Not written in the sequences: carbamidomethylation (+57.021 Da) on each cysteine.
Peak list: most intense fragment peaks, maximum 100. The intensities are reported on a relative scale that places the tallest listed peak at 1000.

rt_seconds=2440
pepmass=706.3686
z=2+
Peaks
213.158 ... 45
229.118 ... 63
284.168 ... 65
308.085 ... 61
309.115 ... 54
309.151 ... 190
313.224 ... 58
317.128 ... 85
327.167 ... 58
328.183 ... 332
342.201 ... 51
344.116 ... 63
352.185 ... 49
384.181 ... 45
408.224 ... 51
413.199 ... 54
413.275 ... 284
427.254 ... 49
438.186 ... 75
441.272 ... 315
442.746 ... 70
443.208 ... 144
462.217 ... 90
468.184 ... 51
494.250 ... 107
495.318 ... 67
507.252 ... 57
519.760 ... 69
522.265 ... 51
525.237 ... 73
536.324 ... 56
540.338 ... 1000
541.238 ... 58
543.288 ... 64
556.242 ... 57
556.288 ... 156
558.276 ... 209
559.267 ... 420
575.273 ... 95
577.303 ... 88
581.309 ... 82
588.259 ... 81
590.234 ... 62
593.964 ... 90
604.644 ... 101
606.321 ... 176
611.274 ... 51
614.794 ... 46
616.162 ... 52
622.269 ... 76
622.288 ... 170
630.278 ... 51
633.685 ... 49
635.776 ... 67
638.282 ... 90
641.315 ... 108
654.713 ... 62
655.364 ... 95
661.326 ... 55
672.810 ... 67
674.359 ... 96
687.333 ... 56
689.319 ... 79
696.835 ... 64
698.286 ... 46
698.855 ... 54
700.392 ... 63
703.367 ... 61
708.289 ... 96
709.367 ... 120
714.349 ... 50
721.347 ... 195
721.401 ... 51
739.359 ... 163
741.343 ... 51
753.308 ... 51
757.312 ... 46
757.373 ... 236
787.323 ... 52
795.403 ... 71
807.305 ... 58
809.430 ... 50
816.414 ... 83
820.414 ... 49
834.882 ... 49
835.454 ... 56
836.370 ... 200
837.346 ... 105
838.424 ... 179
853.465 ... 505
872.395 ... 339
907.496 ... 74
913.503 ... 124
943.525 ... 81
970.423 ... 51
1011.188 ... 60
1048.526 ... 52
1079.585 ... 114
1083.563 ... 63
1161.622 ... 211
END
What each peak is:
| m/z | ion |
|---|---|
| 462.217 | y4 |
| 559.267 | y5 +P |
| 757.373 | y7 +PT |
| 872.395 | y8 +D |
| 213.158 | b2 +VL |
| 328.183 | b3 +D |
| 441.272 | b4 +I |
| 540.338 | b5 +V |
| 655.364 | b6 +D |
| 853.465 | b8 +PT |
| 739.359 | y7-H2O |
| 835.454 | b8-H2O |
| 1161.622 | b11-H2O |
| 413.275 | a4 |
| 327.167 | internal TPQ |
| 342.201 | internal LDI |
| 413.199 | internal VDPT |
Leading candidate: VLDIVDPTPQTVD, 99%
PTMs: none
Molecular formula: C62H102N14O23
Calculated mass: 1410.7242 Da
Share of listed intensity explained: 39%
Cleavages seen: 7 of 12
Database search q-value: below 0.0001
Measured neutral mass: 1410.723 Da
Specificity: one end was not made by the enzyme

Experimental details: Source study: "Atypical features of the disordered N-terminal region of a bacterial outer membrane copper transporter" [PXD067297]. Taxon: Caulobacter vibrioides NA1000. Sample details: strain: NA1000; medium: PYE. The digestion used trypsin. Acquired on timsTOF Pro.